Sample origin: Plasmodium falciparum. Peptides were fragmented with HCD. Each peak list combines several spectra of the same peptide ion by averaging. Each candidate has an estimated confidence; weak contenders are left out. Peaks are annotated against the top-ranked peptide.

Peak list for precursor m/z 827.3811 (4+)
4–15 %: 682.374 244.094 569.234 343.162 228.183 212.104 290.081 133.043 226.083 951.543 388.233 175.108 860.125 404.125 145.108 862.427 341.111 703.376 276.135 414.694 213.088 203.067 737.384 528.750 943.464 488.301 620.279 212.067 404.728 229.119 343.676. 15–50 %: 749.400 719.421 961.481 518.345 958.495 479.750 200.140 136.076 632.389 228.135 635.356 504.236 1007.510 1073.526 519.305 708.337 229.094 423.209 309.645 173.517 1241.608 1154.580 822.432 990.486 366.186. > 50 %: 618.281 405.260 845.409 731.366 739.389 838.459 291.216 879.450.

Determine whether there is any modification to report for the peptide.
Yes, an iTRAQ 4-plex tag on the N-terminus, carbamidomethylation on C13, carbamidomethylation on C21 and an iTRAQ 4-plex tag on K26.

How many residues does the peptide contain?
It has 26 residues.

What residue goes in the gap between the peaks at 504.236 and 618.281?
The distance between the peaks is 114.045, which fits the residue mass of asparagine (N), 114.043.

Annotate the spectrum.
618.281: b4 | 405.260: y2 | 845.409: b6 | 731.366: b5 | 291.216: y1 | 879.450: y6 | 719.421: y5 | 518.345: y3 | 958.495: b7 | 200.140: int NI-CO | 632.389: y4 | 228.135: int NI | 504.236: b3 | 1007.510: y7 | 1073.526: b8 | 229.094: int NN | 1241.608: y9 | 1154.580: y8 | 990.486: y7-NH3 | 244.094: int EN | 343.162: int NID | 290.081: int C[Carbamidomethyl]E | 133.043: imm. C(cam) | 226.083: int EN-H2O | 388.233: y2-NH3 | 404.125: int C[Carbamidomethyl]EN | 145.108: tag ion | 862.427: y6-NH3 | 703.376: a5 | 276.135: int FQ | 203.067: int DS | 229.119: int ID

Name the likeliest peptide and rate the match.
1) [iTRAQ4plex]-MNNNINIDSSSLC[Carbamidomethyl]ENNTSFQC[Carbamidomethyl]SNINK[iTRAQ4plex] - 0.99

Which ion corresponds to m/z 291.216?
m/z 291.216, ion y1, the last residue (K), charge 1+.

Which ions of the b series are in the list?
b3, b4, b5, b6, b7 and b8.